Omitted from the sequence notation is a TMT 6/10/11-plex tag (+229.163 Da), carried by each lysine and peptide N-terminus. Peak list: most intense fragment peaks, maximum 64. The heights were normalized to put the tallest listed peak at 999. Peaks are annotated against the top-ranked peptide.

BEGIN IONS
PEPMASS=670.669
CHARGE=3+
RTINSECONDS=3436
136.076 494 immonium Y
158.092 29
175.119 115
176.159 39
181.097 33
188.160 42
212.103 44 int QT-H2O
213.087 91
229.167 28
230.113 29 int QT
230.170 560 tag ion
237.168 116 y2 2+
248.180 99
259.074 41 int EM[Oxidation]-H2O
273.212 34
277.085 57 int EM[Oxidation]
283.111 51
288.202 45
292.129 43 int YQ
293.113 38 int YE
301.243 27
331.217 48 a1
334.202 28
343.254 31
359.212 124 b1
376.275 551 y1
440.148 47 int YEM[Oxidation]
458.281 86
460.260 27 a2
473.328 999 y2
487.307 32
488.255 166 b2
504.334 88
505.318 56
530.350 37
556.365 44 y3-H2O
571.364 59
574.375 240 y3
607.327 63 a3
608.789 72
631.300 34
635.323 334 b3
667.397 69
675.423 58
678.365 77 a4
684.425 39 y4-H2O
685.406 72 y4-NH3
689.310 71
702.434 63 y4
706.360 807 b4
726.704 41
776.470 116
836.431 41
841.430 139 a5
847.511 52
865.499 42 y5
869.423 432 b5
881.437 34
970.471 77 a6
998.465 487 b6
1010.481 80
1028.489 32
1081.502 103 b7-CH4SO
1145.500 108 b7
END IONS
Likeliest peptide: EEFAYEM[Oxidation]YQTPK
Est. probability: 0.99
Modified residues: oxidation on M7
Formula: C86[13C]8H138N16[15N]2O28S
Monoisotopic mass: 2008.9858 Da
Share of listed intensity explained: 79%
Bond coverage: 11 of 11
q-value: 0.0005
Source protein: Complex I intermediate-associated protein 30, mitochondrial (NdufAF1, Q9VAI1)
Organism: Drosophila melanogaster
Precursor neutral mass: 2008.985 Da

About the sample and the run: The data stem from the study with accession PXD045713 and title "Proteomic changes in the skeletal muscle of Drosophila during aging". Species sampled: Drosophila melanogaster. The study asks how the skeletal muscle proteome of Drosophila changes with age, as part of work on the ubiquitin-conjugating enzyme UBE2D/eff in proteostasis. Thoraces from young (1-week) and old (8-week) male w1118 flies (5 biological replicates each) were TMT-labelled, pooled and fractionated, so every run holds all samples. Sample conditions: run type: fraction series; strain: w1118; material: thorax (skeletal muscle), male; mixed conditions: age 1 week and 8 weeks; fraction: 10. Digested with trypsin. Data were collected with HCD fragmentation on Orbitrap Fusion.